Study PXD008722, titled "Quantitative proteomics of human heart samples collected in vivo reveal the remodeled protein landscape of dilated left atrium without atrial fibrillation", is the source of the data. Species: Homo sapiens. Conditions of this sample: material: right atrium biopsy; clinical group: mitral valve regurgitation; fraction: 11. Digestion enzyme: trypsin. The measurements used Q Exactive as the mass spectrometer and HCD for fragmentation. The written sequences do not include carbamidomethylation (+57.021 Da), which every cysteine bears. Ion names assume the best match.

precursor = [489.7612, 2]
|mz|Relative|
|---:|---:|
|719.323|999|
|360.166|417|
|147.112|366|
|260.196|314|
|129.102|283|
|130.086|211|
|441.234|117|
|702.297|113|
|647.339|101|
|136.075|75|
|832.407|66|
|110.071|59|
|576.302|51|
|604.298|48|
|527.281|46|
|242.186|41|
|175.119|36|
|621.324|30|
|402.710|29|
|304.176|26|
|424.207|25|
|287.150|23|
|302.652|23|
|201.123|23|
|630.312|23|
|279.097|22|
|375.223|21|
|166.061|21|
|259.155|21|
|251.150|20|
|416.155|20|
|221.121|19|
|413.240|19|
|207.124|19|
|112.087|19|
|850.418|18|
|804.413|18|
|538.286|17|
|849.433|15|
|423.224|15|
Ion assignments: 110.071 -> H immonium, 112.087 -> R-NH3 immonium, 129.102 -> y1-H2O, 130.086 -> y1-NH3, 136.075 -> Y immonium, 147.112 -> y1, 242.186 -> y2-H2O, 260.196 -> y2, 279.097 -> internal YD, 287.150 -> b2-NH3, 302.652 -> b4 2+, 304.176 -> b2, 360.166 -> b5 2+, 375.223 -> y3, 413.240 -> a3, 416.155 -> internal HYD, 423.224 -> b3-H2O, 424.207 -> b3-NH3, 441.234 -> b3, 538.286 -> y4, 576.302 -> a4, 604.298 -> b4, 702.297 -> b5-NH3, 719.323 -> b5, 804.413 -> a6, 832.407 -> b6
Call: RFHYDIK - 99%
Calculated mass: 977.5083 Da
Intensity explained: 89%
Source protein: Dystrophin (DMD, P11532)
Species: Homo sapiens